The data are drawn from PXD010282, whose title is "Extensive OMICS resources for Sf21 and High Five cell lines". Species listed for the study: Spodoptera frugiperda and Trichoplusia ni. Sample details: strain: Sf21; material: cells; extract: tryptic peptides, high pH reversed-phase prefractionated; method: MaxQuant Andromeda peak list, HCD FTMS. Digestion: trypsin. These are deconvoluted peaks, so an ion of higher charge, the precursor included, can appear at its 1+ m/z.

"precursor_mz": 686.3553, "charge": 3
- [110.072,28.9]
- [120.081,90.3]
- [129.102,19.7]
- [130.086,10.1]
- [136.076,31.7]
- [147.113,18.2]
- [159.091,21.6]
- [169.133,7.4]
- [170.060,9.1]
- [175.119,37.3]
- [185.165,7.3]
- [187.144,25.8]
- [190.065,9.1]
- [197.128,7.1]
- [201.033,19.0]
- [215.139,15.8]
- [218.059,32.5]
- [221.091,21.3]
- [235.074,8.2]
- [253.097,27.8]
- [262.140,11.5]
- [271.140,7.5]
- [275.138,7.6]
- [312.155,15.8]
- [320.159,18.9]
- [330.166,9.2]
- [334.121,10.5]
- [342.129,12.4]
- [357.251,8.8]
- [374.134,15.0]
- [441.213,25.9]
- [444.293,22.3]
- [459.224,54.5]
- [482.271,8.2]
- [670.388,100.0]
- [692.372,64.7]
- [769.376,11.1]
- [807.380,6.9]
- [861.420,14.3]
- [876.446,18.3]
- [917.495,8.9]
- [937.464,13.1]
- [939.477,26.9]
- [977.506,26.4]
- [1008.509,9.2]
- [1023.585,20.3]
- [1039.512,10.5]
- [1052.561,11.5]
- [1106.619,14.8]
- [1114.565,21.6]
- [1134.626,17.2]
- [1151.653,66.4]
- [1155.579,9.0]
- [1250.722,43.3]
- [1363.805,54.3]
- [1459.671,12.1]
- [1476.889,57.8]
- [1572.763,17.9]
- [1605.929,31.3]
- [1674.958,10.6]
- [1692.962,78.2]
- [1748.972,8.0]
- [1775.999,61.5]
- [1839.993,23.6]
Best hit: GC(+57.02)M(+15.99)SELLVPLRDPELGVR 99%
Mods: carbamidomethylation on C2 and oxidation on M3; Formula: C87H149N25O28S2; Error: -0.2 ppm; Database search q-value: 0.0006; Measured neutral mass: 2056.044 Da
Fragment assignments:
- [110.072,28.9] = n/a
- [120.081,90.3] = n/a
- [129.102,19.7] = n/a
- [130.086,10.1] = n/a
- [136.076,31.7] = n/a
- [147.113,18.2] = n/a
- [159.091,21.6] = n/a
- [169.133,7.4] = n/a
- [170.060,9.1] = n/a
- [175.119,37.3] = y(1)
- [185.165,7.3] = n/a
- [187.144,25.8] = n/a
- [190.065,9.1] = a(2)
- [197.128,7.1] = n/a
- [201.033,19.0] = n/a
- [215.139,15.8] = n/a
- [218.059,32.5] = b(2)
- [221.091,21.3] = n/a
- [235.074,8.2] = n/a
- [253.097,27.8] = n/a
- [262.140,11.5] = n/a
- [271.140,7.5] = n/a
- [275.138,7.6] = n/a
- [312.155,15.8] = int SEL-H2O
- [320.159,18.9] = n/a
- [330.166,9.2] = int SEL
- [334.121,10.5] = n/a
- [342.129,12.4] = int DPE
- [357.251,8.8] = n/a
- [374.134,15.0] = n/a
- [441.213,25.9] = n/a
- [444.293,22.3] = y(4)
- [459.224,54.5] = n/a
- [482.271,8.2] = int PLRD
- [670.388,100.0] = y(6)
- [692.372,64.7] = n/a
- [769.376,11.1] = n/a
- [807.380,6.9] = b(14) 2+
- [861.420,14.3] = n/a
- [876.446,18.3] = n/a
- [917.495,8.9] = n/a
- [937.464,13.1] = n/a
- [939.477,26.9] = n/a
- [977.506,26.4] = n/a
- [1008.509,9.2] = n/a
- [1023.585,20.3] = n/a
- [1039.512,10.5] = n/a
- [1052.561,11.5] = n/a
- [1106.619,14.8] = n/a
- [1114.565,21.6] = n/a
- [1134.626,17.2] = y(10)-NH3
- [1151.653,66.4] = y(10)
- [1155.579,9.0] = n/a
- [1250.722,43.3] = y(11)
- [1363.805,54.3] = y(12)
- [1459.671,12.1] = n/a
- [1476.889,57.8] = y(13)
- [1572.763,17.9] = n/a
- [1605.929,31.3] = y(14)
- [1674.958,10.6] = y(15)-H2O
- [1692.962,78.2] = y(15)
- [1748.972,8.0] = n/a
- [1775.999,61.5] = y(16)-CH4SO
- [1839.993,23.6] = y(16)